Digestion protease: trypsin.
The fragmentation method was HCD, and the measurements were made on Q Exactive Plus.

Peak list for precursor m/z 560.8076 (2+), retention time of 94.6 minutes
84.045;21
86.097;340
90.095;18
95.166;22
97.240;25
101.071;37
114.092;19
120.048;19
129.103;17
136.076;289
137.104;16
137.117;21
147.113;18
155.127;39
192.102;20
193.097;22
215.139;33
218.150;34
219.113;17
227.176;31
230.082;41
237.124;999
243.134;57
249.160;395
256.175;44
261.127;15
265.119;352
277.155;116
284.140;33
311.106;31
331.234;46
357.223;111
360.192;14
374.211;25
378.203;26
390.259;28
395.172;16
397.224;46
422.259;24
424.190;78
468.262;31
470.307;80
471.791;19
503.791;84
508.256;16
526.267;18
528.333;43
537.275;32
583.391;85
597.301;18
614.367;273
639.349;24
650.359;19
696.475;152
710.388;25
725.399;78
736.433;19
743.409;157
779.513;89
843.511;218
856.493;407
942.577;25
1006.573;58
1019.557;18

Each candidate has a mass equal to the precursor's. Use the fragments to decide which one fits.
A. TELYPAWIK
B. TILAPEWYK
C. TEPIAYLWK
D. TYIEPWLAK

Answer: D
Matched b and y ions per candidate: 3 for A, 3 for B, 2 for C and 9 for D.

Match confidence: very high
Labelled peaks:
84.045 imm(E-H2O)
86.097 imm(L/I)
129.103 y1-H2O
136.076 imm(Y)
147.113 y1
215.139 internal-IE-CO
218.150 y2
237.124 a2
243.134 internal-IE
249.160 internal-YI-CO
265.119 b2
277.155 internal-YI
284.140 internal-PW
331.234 y3
360.192 b3-H2O
378.203 b3
397.224 internal-PWL
468.262 internal-PWLA
526.267 internal-IEPW
614.367 y5
725.399 y6-H2O
743.409 y6
856.493 y7
1019.557 y8